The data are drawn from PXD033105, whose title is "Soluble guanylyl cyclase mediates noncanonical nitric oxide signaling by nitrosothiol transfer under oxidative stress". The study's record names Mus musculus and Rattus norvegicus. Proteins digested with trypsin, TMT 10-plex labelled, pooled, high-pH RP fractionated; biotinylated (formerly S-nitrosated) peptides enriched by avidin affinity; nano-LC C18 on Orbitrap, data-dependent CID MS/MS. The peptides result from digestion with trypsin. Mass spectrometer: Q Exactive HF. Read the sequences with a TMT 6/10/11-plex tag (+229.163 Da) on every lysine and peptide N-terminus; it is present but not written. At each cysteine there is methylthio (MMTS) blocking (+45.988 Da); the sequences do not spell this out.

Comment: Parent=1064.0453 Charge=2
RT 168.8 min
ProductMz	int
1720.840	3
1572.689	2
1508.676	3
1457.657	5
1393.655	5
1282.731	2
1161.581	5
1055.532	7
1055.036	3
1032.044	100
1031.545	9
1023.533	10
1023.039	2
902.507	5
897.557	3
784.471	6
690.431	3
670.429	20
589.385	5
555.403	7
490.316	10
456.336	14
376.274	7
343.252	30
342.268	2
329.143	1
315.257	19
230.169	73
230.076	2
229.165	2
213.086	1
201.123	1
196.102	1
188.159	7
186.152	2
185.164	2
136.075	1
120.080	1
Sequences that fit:
1. ILVDNLCDM[Oxidation]ETVNK (confidence 0.99)
PTMs: oxidation on M9
Molecular formula: C84[13C]8H157N19[15N]2O29S3
Monoisotopic mass: 2126.0827 Da
Error: -3.1 ppm
Share of listed intensity explained: 87%
Bond coverage: 11 of 13
Stretches of unproven order: C7-D8, M9-E10
Peak identities:
  230.169 intact tag
  315.257 a1+
  329.143 int. VDN
  343.252 b1+
  376.274 y1+
  456.336 b2+
  490.316 y2+
  555.403 b3+
  589.385 y3+
  670.429 b4+
  690.431 y4+
  784.471 b5+
  897.557 b6+
  902.507 y6-CH4SO+
  1032.044 prec-CH4SO++
  1055.036 prec-H2O++
  1055.532 prec-NH3++
  1161.581 b8+
  1393.655 y10-CH4SO+
  1457.657 y10+
  1508.676 y11-CH4SO+
  1572.689 y11+
  1720.840 y13-CH4SO+